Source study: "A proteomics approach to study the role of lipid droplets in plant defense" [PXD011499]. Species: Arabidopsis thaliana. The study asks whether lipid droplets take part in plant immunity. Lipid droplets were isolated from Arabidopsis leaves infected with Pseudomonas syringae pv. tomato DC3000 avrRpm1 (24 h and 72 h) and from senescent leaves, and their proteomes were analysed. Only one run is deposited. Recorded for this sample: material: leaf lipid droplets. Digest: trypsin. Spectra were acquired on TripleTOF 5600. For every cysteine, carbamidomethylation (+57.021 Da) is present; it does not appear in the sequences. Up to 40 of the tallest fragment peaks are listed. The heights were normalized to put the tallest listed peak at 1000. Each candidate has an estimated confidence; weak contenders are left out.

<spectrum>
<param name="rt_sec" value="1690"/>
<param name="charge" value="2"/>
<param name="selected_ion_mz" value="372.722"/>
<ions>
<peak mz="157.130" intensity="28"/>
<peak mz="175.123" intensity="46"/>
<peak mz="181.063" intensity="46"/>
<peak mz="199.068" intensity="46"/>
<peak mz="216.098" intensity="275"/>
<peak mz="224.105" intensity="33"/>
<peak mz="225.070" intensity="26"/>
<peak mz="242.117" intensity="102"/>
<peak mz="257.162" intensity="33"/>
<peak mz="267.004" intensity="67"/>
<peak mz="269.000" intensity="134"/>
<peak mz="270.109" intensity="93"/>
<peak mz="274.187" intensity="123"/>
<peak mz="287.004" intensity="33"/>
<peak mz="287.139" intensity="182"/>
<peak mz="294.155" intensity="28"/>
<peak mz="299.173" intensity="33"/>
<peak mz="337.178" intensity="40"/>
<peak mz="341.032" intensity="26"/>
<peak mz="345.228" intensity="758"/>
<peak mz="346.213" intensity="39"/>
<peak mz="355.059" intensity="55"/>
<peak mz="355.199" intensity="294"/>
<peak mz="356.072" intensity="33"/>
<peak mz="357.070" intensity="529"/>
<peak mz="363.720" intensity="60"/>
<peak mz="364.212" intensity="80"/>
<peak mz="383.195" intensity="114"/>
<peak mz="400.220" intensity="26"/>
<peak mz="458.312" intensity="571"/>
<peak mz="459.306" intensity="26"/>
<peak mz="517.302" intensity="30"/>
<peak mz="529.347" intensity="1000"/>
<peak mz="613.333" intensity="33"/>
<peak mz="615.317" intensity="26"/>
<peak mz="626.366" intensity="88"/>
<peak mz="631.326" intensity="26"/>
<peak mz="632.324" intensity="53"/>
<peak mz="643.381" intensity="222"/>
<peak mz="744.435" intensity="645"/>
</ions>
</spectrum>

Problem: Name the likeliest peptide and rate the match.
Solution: TNALAVR
Confidence in the match: 99%

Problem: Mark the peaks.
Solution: 199.068 = b2-NH3, 216.098 = b2, 257.162 = y2-NH3, 270.109 = b3-NH3, 274.187 = y2, 287.139 = b3, 299.173 = internal NAL, 345.228 = y3, 363.720 = prec-H2O++, 364.212 = prec-NH3++, 383.195 = b4-NH3, 400.220 = b4, 458.312 = y4, 529.347 = y5, 626.366 = y6-NH3, 643.381 = y6, 744.435 = prec

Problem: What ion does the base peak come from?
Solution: m/z 529.347 is y5: the last 5 residues (ALAVR), charge 1+.

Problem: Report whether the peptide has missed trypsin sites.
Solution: No.

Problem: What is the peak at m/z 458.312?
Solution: The signal at m/z 458.312 is annotated y4: the last 4 residues (LAVR), charge 1+.

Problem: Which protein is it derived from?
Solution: Flotillin-like protein 2 (FLOT2, Q4V3D6), residues 398 to 404 (shared; other genes: 1).